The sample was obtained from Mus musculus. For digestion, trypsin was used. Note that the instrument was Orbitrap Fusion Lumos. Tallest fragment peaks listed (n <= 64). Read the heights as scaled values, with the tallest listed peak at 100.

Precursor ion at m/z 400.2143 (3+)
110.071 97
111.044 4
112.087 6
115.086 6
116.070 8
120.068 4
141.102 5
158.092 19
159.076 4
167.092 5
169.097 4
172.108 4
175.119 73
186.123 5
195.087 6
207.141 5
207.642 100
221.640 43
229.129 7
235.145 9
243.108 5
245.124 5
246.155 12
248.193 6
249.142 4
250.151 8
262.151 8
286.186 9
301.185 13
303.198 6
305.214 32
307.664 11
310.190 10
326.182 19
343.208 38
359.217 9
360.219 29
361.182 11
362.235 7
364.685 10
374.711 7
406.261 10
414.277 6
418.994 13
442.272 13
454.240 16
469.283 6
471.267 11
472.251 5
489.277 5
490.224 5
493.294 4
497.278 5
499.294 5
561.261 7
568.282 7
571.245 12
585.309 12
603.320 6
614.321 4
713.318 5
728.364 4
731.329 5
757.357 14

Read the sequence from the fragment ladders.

Neutral precursor mass: 1197.621 Da, from m/z 400.2143 at charge 3+.

y-ion series, C-terminus onward, starting at 19.018 (water plus a proton):
y1 175.119: +156.101 = R
y2 246.155: +71.036 = A
y3 343.208: +97.053 = P
y4 471.267: +128.059 = Q
y5 585.309: +114.042 = N
y7 757.357: +172.048 = possibly D + G
Subtract the last y ion from the whole peptide (MH+): 441.27 = H with the terminal +304.21

With a proton (1.007) as the starting point, the b ladder from the N-terminus reads:
b1 442.272: +441.265 = H with the terminal +304.21
b2 499.294: +57.022 = G
b3 614.321: +115.027 = a gap consistent with D
b4 728.364: +114.043 = N

Sequence with mass gaps: [TMTpro]-HG[115.027 Da]NQPAR.

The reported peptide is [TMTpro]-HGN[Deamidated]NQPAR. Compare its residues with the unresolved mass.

The gap of 115.027 is N[Deamidated], calculated 115.027.
Its calculated mass is 1197.618 Da, and the precursor gives 1197.621.

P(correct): 99%
Fragment matches:
ion	m/z
y1+ +R	175.119
y2+ +A	246.155
y3+ +P	343.208
y3++	172.108
y4+ +Q	471.267
y5+ +N	585.309
y7+ +GN[Deamidated]	757.357
b1+ +[TMTpro]-H	442.272
b1++	221.640
b2+ +G	499.294
b2++	250.151
b3+ +N[Deamidated]	614.321
b3++	307.664
b4+ +N	728.364
b4++	364.685
y1-NH3+	158.092
y2-NH3+	229.129
y3-NH3+	326.182
y4-NH3+	454.240
y5-NH3+	568.282
a1+	414.277
PA-CO internal	141.102
PA internal	169.097
NQ internal	243.108
imm(H)	110.071
imm(R-NH3)	112.087
intact tag	305.214